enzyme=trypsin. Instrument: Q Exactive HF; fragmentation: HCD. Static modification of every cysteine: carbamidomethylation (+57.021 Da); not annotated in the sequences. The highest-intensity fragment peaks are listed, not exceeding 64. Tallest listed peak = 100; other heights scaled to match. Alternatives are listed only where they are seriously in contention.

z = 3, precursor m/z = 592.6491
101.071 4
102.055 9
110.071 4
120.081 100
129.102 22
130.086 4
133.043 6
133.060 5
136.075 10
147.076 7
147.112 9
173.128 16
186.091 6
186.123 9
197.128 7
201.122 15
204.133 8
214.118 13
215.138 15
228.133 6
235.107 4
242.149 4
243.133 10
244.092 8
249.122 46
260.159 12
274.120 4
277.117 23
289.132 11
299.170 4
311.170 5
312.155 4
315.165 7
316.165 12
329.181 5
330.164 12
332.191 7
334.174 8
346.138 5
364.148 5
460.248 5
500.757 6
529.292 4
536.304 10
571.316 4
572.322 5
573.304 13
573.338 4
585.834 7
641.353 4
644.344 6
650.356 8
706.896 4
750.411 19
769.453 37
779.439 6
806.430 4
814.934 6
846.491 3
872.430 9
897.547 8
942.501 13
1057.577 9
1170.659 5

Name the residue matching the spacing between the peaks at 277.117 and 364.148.
The gap equals 87.031 and corresponds to serine (S), which has a residue mass of 87.032.

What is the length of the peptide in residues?
It contains 15 residues.

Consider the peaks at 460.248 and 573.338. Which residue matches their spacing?
The residue matching the gap of 113.090 is leucine or isoleucine (L/I), residue mass 113.084.

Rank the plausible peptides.
FESLELCKPVLQQGK (99%)

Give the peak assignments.
immonium Q = 101.071, immonium E = 102.055, immonium F = 120.081, y1-H2O+ = 129.102, y1-NH3+ = 130.086, immonium C(cam) = 133.043, y1+ = 147.112, int(SL-CO) = 173.128, y2-H2O+ = 186.123, int(PV) = 197.128, int(SL) = 201.122, y2+ = 204.133, int(LE-CO) = 215.138, int(LQ) = 242.149, int(LE) = 243.133, a2+ = 249.122, int(LC) = 274.120, b2+ = 277.117, int(CK) = 289.132, int(ESL-H2O) = 312.155, y3-NH3+ = 315.165, int(ESL) = 330.164, y3+ = 332.191, b3-H2O+ = 346.138, b3+ = 364.148, y4+ = 460.248, y9++ = 529.292, y5+ = 573.338, y10++ = 585.834, y11-H2O++ = 641.353, y11++ = 650.356, y12++ = 706.896, y13++ = 750.411, y7+ = 769.453, y14++ = 814.934, y8+ = 897.547, y9+ = 1057.577, y10+ = 1170.659

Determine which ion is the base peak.
m/z 120.081 is assigned as immonium F, that is, the immonium ion of phenylalanine.

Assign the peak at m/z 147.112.
m/z 147.112 is due to y1+, that is, the last residue (K), charge 1+.

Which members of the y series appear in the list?
y1, y2, y3, y4, y5, y7, y8, y9, y10, y11, y12, y13 and y14.